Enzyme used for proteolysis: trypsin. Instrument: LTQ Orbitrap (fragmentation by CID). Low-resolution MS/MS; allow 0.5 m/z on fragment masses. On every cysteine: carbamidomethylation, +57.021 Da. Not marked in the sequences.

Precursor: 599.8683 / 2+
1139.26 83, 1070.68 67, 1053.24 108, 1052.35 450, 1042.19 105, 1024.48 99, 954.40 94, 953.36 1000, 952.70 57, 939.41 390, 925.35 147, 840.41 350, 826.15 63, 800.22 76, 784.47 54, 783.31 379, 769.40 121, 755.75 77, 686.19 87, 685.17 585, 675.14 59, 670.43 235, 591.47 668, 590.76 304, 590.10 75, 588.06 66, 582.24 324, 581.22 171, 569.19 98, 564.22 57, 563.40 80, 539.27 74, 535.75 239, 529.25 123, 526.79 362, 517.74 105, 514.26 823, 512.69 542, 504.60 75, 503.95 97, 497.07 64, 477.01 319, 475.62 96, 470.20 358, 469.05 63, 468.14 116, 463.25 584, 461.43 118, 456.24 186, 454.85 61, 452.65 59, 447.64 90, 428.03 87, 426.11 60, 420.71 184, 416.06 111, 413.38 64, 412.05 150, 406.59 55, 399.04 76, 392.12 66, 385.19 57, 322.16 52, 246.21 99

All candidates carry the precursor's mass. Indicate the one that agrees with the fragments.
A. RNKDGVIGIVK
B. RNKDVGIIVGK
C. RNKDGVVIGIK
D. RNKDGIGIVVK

A: RNKDGVIGIVK.

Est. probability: 0.99
Fragment assignments:
y2 246.21
b3 399.04
y4 416.06
b8²⁺ 420.71
b4-NH3 497.07
b4 514.26
b10²⁺ 526.79
y5 529.25
parent-H2O²⁺ 590.76
b6 670.43
y7 685.17
y7 isotope 686.19
b7 783.31
b7 isotope 784.47
y8 800.22
b8 840.41
b9 953.36
b9 isotope 954.40
y10-H2O or a10 1024.48
b10 1052.35
b10 isotope 1053.24